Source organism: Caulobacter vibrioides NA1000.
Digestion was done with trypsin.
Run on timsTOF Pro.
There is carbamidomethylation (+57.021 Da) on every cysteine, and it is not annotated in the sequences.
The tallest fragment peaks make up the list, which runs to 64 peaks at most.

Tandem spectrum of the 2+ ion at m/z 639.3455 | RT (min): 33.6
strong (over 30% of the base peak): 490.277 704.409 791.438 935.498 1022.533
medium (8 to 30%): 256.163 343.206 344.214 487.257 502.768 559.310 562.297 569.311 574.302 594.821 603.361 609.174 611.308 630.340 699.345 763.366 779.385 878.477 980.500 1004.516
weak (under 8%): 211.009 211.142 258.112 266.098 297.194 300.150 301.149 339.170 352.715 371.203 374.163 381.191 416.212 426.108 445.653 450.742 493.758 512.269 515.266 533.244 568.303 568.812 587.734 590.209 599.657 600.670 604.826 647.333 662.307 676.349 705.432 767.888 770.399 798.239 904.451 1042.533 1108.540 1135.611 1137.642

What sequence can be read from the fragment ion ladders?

Since the precursor at m/z 639.3455 has charge 2+, its neutral mass is 1276.676 Da.

y ladder as read from the C-terminus, with water plus a proton (19.018) as the base:
y ion 343.206: +324.188 = unidentified residues
y ion 490.277: +147.071 = F
y ion 603.361: +113.084 = L/I
y ion 704.409: +101.048 = T
y ion 791.438: +87.029 = S
y ion 878.477: +87.039 = S
y ion 1022.533: +144.056 = a gap consistent with G + S
y ion 1135.611: +113.078 = L/I
Interval from the last y ion to the full peptide (MH+): 142.07 = a gap consistent with A + A

From the N-terminus, the b series, with one proton (1.007) as its origin:
b ion 256.163: +255.156 = a gap consistent with R + V
b ion 487.257: +231.094 = unidentified residues
b ion 935.498: +448.241 = unidentified residues
What remains between the final b ion and the whole peptide (MH+, less water)? 324.18 = unidentified residues

What the steps support is (142.07 Da)L(144.056 Da)SSTLF(324.188 Da); they leave the rest open. Any L could be I.

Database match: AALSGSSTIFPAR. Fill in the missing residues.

142.07 = AA (calculated 142.074)
144.056 = SG (calculated 144.053)
324.188 = PAR (calculated 324.191)
Its calculated mass is 1276.678 Da, and the precursor gives 1276.676.

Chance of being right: 99%
Peak annotations:
1022.533 y10
490.277 y4
935.498 b10
791.438 y7
704.409 y6
343.206 y3
630.340 prec-18(2+)
878.477 y8
256.163 b3
487.257 b6
502.768 y10-18(2+)
603.361 y5
559.310 y11-18(2+)
594.821 y12-18(2+)
1004.516 y10-18
770.399 b9-18
568.303 y11(2+)
1135.611 y11
352.715 y6(2+)